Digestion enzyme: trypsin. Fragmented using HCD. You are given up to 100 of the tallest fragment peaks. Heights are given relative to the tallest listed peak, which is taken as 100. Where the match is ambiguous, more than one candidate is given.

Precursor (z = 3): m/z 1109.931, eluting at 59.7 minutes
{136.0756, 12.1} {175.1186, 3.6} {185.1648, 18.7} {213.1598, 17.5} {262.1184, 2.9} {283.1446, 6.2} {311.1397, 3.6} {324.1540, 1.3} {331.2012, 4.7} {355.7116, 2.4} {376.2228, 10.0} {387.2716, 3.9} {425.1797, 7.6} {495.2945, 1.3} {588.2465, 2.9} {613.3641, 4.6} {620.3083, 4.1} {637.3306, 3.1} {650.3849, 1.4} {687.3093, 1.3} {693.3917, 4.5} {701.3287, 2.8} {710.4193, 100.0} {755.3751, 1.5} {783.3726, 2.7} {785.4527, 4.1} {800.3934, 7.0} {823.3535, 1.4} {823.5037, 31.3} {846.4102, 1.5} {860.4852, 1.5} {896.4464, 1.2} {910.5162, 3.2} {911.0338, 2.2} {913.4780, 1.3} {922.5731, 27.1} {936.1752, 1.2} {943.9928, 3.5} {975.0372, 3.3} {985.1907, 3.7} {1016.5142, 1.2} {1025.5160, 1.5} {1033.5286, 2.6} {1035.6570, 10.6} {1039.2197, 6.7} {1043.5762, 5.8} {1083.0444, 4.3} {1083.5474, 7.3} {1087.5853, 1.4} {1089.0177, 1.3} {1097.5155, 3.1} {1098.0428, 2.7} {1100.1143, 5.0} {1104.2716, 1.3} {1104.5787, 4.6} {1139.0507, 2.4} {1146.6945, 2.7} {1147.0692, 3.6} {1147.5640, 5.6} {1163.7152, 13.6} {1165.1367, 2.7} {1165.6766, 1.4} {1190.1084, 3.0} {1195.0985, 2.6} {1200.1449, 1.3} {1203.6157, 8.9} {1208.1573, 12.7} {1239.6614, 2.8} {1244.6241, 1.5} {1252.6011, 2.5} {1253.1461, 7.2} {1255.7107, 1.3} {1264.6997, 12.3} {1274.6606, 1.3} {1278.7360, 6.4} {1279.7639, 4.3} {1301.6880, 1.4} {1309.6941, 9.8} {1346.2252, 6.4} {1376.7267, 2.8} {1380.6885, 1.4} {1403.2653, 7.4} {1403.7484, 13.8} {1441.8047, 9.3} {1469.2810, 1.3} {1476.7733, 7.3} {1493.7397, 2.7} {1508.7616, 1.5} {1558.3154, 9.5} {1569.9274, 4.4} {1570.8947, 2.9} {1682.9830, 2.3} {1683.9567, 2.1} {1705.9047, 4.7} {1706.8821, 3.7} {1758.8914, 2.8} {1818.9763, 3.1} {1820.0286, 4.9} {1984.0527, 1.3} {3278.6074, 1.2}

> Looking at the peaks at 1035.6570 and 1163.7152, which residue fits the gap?
Delta = 128.0582; match: glutamine (Q) (residue mass 128.0586).

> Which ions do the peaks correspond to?
y1+ 175.12, y3+ 387.27, y5+ 613.36, y6+ 710.42, y6++ 355.71, y7+ 823.50, y8+ 922.57, y9+ 1035.66, y10+ 1163.72, y11+ 1278.74, y12+ 1441.80, y13++ 785.45, y14+ 1682.98, y15+ 1820.03, y15++ 910.52, y16++ 975.04, y17++ 1043.58, y18++ 1100.11, y20++ 1208.16, y21++ 1264.70, y22++ 1346.23, y23++ 1403.27, y24++ 1476.77, y25++ 1558.32, y25+++ 1039.22, b2+ 213.16, b3+ 376.22, b5+ 637.33, b6+ 800.39, b7+ 913.48, b12+ 1508.76, b14+ 1758.89, b15++ 943.99, b16++ 1025.52, b17++ 1083.04, b18++ 1147.07, b19++ 1203.62, b20++ 1253.15, b21++ 1309.69, y6-NH3+ 693.39, y10-NH3+ 1146.69, y21-H2O++ 1255.71, b5-NH3+ 620.31, b6-NH3+ 783.37, b7-NH3+ 896.45, b16-H2O++ 1016.51, b19-NH3++ 1195.10, b20-NH3++ 1244.62, a2+ 185.16, parent-NH3+++ 1104.27, int(FN) 262.12, int(YF-CO) 283.14, int(YF) 311.14, int(PPE) 324.15, int(YFN) 425.18, int(YFNY) 588.25, imm Y 136.08, b17++ isotope 1083.55, b18++ isotope 1147.56

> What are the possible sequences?
VIYFNYLSELHEHLKYDQLVIPPEVLR - very strong